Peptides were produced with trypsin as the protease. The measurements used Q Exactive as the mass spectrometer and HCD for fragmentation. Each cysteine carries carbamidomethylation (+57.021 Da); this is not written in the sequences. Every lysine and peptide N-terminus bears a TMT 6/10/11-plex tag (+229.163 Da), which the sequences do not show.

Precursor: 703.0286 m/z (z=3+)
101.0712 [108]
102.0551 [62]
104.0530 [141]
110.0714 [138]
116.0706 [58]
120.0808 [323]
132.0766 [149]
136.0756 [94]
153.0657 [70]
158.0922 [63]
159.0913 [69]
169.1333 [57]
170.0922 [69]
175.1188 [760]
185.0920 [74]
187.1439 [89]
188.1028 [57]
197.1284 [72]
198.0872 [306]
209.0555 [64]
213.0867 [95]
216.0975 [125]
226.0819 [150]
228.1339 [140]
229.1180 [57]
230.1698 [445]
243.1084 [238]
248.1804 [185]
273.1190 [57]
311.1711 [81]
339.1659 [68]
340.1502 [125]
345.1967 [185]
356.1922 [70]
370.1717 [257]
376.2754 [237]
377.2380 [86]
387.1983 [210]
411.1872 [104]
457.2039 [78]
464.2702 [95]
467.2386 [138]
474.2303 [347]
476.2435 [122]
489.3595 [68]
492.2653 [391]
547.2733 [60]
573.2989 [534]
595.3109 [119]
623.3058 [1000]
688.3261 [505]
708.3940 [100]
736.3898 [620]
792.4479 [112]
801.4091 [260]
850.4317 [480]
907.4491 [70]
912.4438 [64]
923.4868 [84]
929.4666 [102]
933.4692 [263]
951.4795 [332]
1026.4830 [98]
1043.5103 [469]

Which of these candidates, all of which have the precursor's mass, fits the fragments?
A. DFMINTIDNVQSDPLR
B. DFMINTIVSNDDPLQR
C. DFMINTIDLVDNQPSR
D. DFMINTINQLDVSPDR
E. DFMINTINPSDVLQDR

Pick D, DFMINTINQLDVSPDR. Matched b and y ions by option: 8 for A, 8 for B, 8 for C, 14 for D and 9 for E.

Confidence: 0.99
Fragment ions:
101.0712 imm Q
104.0530 imm M
120.0808 imm F
158.0922 y1-17
175.1188 y1
185.0920 internal-SP
188.1028 internal-NT-28
198.0872 internal-NT-18
213.0867 internal-PD
216.0975 internal-NT
228.1339 internal-IN
229.1180 internal-LD
230.1698 whole tag
243.1084 internal-NQ
273.1190 y2-17
345.1967 b1
356.1922 internal-INQ
370.1717 y3-17
387.1983 y3
457.2039 y4-17
464.2702 a2
474.2303 y4
492.2653 b2
573.2989 y5
595.3109 a3
623.3058 b3
688.3261 y6
708.3940 a4
736.3898 b4
801.4091 y7
850.4317 b5
912.4438 y8-17
923.4868 a6
929.4666 y8
933.4692 b6-18
951.4795 b6
1026.4830 y9-17
1043.5103 y9